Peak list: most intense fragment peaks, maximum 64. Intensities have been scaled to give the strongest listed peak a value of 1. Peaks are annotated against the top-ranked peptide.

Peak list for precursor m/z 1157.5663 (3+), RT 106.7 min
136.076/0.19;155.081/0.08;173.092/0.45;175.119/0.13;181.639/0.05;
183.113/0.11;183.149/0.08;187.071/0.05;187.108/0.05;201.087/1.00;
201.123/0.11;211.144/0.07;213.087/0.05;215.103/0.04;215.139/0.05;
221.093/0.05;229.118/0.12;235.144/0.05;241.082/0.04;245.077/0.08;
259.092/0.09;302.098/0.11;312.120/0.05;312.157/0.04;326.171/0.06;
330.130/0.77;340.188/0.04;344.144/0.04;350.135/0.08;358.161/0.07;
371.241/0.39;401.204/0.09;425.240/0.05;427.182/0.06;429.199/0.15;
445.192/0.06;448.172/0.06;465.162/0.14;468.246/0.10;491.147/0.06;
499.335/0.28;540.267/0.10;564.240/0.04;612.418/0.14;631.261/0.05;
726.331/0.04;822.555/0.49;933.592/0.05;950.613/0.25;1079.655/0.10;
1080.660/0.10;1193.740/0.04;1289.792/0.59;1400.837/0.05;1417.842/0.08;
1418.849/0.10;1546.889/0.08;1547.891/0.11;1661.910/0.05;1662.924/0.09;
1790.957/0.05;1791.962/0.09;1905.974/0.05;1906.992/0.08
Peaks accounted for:
mz,ion
175.119,y1 +R
371.241,y3 +PV
499.335,y4 +K
612.418,y5 +I
822.555,y7 +PI
950.613,y8 +Q
1079.655,y9 +E
1289.792,y11 +PL
1417.842,y12 +Q
1546.889,y13 +E
1661.910,y14 +D
1790.957,y15 +E
1905.974,y16 +D
201.087,b2 +AE
330.130,b3 +E
429.199,b4 +V
933.592,y8-NH3
1400.837,y12-NH3
312.120,b3-H2O
173.092,a2
401.204,a4
183.149,internal-PL-CO
187.071,internal-GE
187.108,internal-DV-CO
201.123,internal-EV-CO
211.144,internal-PL
215.103,internal-DV
215.139,internal-TL
221.093,internal-YG
229.118,internal-EV
241.082,internal-EE-H2O
245.077,internal-ED
259.092,internal-EE
302.098,internal-GED
340.188,internal-PLE
344.144,internal-EDV
350.135,internal-YGE
358.161,internal-EEV
445.192,internal-DVET
465.162,internal-YGED
468.246,internal-EQPL
491.147,internal-MDED
136.076,Y immonium
1080.660,y9+i
1418.849,y12+i
1547.891,y13+i
1662.924,y14+i
1791.962,y15+i
1906.992,y16+i
Proposed peptide: AEEVYGEDVETLVMDEDEQPLEQPIIKPVR
Confidence in the match: 99%
PTMs: none; Molecular formula: C151H240N36O55S; Matched intensity: 89%; Bonds covered: 16 of 29; Cleavage: one end was not made by the enzyme; Stretches of unproven order: A1-E2, Y5-M14, P20-L21, P24-I25, P28-V29

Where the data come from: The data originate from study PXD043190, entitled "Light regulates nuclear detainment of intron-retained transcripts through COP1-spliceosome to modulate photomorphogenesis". Biological source: Arabidopsis thaliana. Protein digestion was performed with trypsin. Recorded with HCD fragmentation (instrument: Orbitrap Fusion).